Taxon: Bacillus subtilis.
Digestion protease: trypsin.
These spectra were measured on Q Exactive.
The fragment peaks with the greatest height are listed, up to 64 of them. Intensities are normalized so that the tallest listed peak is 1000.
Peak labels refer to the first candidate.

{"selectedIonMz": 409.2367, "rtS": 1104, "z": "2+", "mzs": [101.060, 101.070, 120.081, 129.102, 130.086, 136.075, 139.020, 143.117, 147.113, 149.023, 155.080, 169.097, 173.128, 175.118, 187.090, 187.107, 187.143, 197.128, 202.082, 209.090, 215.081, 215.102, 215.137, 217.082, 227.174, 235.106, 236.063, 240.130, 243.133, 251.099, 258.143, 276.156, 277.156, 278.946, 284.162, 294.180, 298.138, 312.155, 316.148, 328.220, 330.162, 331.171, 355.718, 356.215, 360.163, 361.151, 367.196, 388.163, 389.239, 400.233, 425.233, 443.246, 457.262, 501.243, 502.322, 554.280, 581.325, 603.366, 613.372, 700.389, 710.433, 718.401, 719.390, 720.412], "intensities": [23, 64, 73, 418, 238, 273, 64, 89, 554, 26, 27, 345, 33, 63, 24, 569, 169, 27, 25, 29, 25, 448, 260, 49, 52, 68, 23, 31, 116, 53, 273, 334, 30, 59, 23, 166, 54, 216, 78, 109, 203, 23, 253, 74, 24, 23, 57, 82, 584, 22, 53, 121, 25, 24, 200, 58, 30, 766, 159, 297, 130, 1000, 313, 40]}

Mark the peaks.
129.102: y1-18
130.086: y1-17
147.113: y1
187.107: a2
187.143: internal TI-28
197.128: internal TI-18
215.102: b2
215.137: internal TI
217.082: internal DT
227.174: internal IL
243.133: internal LE
258.143: y2-18
276.156: y2
298.138: b3-18
316.148: b3
328.220: internal TIL
356.215: internal ILE
389.239: y3
400.233: precursor-18^2
443.246: internal DTIL
457.262: internal TILE
502.322: y4
603.366: y5
700.389: y6-18
718.401: y6

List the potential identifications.
* VDTILEK | 99%

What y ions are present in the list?
y1, y2, y3, y4, y5 and y6.

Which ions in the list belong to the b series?
b2 and b3.

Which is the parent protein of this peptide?
Sporulation-control protein spo0M (spo0M, P71088), residues 18 to 24.